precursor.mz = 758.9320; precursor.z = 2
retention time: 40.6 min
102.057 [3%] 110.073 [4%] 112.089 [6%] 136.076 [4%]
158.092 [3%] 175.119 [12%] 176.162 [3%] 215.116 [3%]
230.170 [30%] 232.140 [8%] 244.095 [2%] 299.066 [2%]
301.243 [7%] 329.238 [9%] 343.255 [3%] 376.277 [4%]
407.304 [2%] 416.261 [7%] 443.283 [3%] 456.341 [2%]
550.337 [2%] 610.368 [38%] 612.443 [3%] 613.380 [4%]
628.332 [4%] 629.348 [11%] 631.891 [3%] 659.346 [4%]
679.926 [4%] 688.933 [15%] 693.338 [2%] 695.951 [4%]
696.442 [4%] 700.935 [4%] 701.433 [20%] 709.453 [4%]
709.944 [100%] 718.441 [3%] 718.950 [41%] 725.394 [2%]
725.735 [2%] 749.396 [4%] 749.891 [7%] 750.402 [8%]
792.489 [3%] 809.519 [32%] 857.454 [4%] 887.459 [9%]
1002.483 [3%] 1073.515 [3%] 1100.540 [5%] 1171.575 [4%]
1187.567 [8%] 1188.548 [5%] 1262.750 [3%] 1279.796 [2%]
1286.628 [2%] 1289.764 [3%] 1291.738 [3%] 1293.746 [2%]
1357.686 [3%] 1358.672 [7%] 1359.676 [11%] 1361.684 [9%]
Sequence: (+229.16)-LLRQS(+79.97)PPLAGR
Match confidence: 99%
Calculated monoisotopic mass: 1515.8490 Da
Precursor error: +0.3 ppm
Bonds covered: 7 of 10
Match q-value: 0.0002
Measured neutral mass: 1515.849 Da
Explained peaks: y1-NH3 at 158.092, y1 at 175.119, y2-NH3 at 215.116, tag ion at 230.170, y2 at 232.140, b1 at 343.255, y4 at 416.261, b2 at 456.341, y6 at 610.368, b3 at 612.443, prec-H3PO4(2+) at 709.944, b5-H3PO4 at 809.519
Another precursor seems to contribute: (+229.16)-VNADEVGGEALGR (2+, m/z 758.40): b2 at 443.283, b4 at 629.348, y7 at 659.346, b6 at 857.454, y9 at 887.459, y10 at 1002.483, b9 at 1100.540, b10 at 1171.575, y12 at 1187.567

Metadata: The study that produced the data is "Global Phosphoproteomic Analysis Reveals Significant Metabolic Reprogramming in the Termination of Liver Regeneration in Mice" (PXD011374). The biological source of the sample is Mus musculus. Sample conditions: material: liver; extract: phosphopeptides (IMAC enrichment). Enzyme: trypsin. MS/MS on Q Exactive Plus, fragmentation by HCD.